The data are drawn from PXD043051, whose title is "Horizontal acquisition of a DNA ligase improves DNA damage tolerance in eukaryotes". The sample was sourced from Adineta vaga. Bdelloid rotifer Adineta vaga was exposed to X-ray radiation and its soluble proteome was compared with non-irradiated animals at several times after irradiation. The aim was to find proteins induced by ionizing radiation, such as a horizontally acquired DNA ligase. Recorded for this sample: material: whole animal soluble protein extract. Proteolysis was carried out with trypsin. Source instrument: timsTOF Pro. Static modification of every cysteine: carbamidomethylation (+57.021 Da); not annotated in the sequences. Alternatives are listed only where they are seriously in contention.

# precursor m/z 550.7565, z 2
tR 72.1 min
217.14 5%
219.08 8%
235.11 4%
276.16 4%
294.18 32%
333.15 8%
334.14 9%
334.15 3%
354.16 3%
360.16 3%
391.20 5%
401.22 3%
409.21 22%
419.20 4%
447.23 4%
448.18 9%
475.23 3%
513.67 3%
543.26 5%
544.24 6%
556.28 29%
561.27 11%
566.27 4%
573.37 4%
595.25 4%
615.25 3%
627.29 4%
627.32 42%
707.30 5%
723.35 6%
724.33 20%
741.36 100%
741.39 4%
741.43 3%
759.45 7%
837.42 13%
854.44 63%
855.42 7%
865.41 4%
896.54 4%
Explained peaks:
294.18,y2 +FK
409.21,y3 +D
556.28,y4 +F
627.32,y5 +A
741.36,y6 +N
854.44,y7 +L
360.16,b3 +DML
391.20,y3-H2O
723.35,y6-H2O
724.33,y6-NH3
837.42,y7-NH3
419.20,y7-NH3(2+)
219.08,a2
448.18,int. NAFD
Call: DMLNAFDFK (99%)
Modifications: none
Elemental formula: C50H73N11O15S
Precursor mass error: -2.2 ppm
Bond coverage: 6 of 8
Neutral mass: 1099.498 Da